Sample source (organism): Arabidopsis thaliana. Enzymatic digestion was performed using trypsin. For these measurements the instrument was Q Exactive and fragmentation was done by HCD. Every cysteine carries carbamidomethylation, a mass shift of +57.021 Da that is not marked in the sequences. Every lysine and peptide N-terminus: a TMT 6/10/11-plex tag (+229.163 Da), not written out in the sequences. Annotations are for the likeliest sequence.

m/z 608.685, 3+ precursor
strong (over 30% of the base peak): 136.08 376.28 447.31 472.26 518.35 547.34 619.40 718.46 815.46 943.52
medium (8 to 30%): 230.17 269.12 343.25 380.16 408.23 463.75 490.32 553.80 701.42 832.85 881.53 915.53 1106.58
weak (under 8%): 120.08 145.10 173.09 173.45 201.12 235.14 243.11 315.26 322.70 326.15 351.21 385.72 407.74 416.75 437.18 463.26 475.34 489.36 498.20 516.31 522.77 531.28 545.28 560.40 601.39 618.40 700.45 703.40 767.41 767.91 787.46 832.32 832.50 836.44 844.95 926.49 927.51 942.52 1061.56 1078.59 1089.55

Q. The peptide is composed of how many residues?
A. The peptide has 13 residues.

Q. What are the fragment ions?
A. 376.28 y1 +K; 447.31 y2 +A; 518.35 y3 +A; 619.40 y4 +T; 718.46 y5 +V; 881.53 y6 +Y; 343.25 b1 +I; 490.32 b2 +F; 547.34 b3 +G; 701.42 b5 +PG; 815.46 b6 +N; 943.52 b7 +Q; 1106.58 b8 +Y; 601.39 y4-H2O; 700.45 y5-H2O; 926.49 b7-NH3; 1089.55 b8-NH3; 315.26 a1; 787.46 a6; 915.53 a7; 1078.59 a8; 145.10 int(TA-CO); 173.09 int(TA); 201.12 int(VT); 243.11 int(NQ); 269.12 int(PGN); 326.15 int(GPGN); 120.08 imm(F); 136.08 imm(Y); 230.17 cleaved tag

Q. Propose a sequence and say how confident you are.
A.
  IFGPGNQYVTAAK (secure, 99%)

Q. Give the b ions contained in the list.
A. b1, b2, b3, b5, b6, b7 and b8.

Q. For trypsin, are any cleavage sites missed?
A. No.